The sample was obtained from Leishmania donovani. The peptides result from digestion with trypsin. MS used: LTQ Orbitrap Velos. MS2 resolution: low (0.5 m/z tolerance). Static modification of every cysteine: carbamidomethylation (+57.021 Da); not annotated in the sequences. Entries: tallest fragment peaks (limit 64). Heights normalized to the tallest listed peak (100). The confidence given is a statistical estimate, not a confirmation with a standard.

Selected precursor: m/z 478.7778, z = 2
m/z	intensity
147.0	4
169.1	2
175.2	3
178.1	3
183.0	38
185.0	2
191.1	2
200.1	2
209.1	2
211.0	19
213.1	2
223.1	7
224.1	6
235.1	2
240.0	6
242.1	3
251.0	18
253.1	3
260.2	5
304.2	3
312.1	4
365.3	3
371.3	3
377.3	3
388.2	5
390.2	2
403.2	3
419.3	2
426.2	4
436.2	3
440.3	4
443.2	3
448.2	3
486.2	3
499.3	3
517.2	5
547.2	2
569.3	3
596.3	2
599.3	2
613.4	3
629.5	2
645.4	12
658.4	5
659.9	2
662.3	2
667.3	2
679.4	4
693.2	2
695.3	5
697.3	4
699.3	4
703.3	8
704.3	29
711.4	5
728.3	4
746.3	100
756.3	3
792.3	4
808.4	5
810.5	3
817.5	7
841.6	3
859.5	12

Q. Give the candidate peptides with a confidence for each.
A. PITQEQLK (99%)

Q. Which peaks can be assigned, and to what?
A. 147.0 (y1), 183.0 (a2), 211.0 (b2), 242.1 (y2-18), 260.2 (y2), 312.1 (b3), 388.2 (y3), 440.3 (b4), 499.3 (y4-18), 517.2 (y4), 569.3 (b5), 645.4 (y5), 679.4 (b6-18), 697.3 (b6), 728.3 (y6-18), 746.3 (y6), 792.3 (b7-18), 810.5 (b7), 859.5 (y7)

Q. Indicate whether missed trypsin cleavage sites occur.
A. None.

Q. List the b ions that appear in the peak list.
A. b2, b3, b4, b5, b6 and b7.